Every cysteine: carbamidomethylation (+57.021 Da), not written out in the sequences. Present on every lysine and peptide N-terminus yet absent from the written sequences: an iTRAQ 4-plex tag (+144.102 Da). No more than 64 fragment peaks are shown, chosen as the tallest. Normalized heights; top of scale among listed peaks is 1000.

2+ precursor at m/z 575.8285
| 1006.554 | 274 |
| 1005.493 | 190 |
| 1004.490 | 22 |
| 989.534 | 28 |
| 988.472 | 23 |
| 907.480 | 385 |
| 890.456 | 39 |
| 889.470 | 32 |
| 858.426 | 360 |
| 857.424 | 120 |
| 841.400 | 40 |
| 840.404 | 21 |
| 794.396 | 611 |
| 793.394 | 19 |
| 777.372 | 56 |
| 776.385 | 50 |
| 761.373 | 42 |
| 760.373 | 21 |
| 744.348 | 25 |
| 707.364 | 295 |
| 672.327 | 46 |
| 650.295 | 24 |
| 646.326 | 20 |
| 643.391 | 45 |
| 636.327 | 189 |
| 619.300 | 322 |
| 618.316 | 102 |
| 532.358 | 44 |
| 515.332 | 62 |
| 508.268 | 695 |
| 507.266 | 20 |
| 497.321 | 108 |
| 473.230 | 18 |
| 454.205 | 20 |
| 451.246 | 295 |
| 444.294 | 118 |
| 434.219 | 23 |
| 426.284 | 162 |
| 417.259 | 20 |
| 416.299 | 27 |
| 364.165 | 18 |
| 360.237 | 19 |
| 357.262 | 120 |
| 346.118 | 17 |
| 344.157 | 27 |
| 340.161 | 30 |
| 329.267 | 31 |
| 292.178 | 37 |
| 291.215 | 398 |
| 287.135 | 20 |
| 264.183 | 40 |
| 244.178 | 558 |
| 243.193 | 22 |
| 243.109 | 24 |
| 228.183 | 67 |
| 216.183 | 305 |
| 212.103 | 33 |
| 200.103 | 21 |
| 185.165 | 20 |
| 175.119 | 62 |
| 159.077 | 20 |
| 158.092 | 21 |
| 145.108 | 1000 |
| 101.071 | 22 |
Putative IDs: {"VISAQGCK": "99%"}
Chemical formula: C43[13C]6H87N13[15N]2O14S | Calculated mass: 1149.6420 Da | Error: +0.4 ppm | Explained intensity: 77% | Bonds covered: 7 of 7 | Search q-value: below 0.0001 | Protein: Sodium/potassium-transporting ATPase subunit alpha-4 (Atp1a4, Q9WV27) | Neutral mass: 1149.642 Da
Explained peaks: y1 = 291.215, y2 = 451.246, y3 = 508.268, y4 = 636.327, y5 = 707.364, y6 = 794.396, y7 = 907.480, b1 = 244.178, b2 = 357.262, b3 = 444.294, b4 = 515.332, b5 = 643.391, y2-NH3 = 434.219, y4-H2O = 618.316, y4-NH3 = 619.300, y6-H2O = 776.385, y6-NH3 = 777.372, y7-H2O = 889.470, y7-NH3 = 890.456, b3-H2O = 426.284, b4-H2O = 497.321, a1 = 216.183, a2 = 329.267, a3 = 416.299, int SA = 159.077, int AQ = 200.103, int SAQ = 287.135, int SAQG = 344.157, int QGC = 346.118, imm(Q) = 101.071, cleaved tag = 145.108

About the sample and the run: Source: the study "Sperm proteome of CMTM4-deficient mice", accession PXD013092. Material from Mus musculus was analysed. Conditions of this sample: material: sperm; itraq mix: Cmtm4 knockout and wild type. The proteins underwent trypsin digestion. Note that the instrument was Q Exactive.